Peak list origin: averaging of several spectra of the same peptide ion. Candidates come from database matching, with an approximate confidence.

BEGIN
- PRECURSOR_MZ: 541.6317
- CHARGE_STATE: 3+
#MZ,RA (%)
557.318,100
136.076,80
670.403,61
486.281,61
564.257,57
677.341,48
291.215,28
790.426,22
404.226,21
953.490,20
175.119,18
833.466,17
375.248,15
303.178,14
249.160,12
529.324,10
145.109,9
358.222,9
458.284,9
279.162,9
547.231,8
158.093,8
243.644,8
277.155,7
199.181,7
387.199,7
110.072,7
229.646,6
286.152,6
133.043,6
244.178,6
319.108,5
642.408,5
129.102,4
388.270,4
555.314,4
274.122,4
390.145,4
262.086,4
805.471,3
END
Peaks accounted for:
- 133.043: imm(C(cam))
- 136.076: imm(Y)
- 145.109: intact tag
- 158.093: y1-NH3
- 175.119: y1
- 244.178: b1
- 249.160: internal IY-CO
- 262.086: internal C(cam)T
- 274.122: y5-NH3++
- 277.155: internal IY
- 286.152: y3-NH3
- 303.178: y3
- 319.108: internal C(cam)TG
- 358.222: b2
- 387.199: y4-NH3
- 390.145: internal C(cam)TGA
- 404.226: y4
- 458.284: a3
- 486.281: b3
- 529.324: a4
- 547.231: y5-NH3
- 557.318: b4
- 564.257: y5
- 642.408: a5
- 670.403: b5
- 677.341: y6
- 790.426: y7
- 805.471: a6
- 833.466: b6
- 953.490: y8
Proposed peptide: (itraq4)-VNQAIYLIC(cam)TGAR
ID confidence: confident, 99%
Competing matches: n/a
PTMs: an iTRAQ 4-plex tag on the N-terminus and carbamidomethylation on C9
Chemical formula: C68[13C]3H119N20[15N]O20S
Monoisotopic mass: 1621.8732 Da
Order taken from the database: G11-A12

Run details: Sample species: Plasmodium falciparum. Fragmentation type: HCD.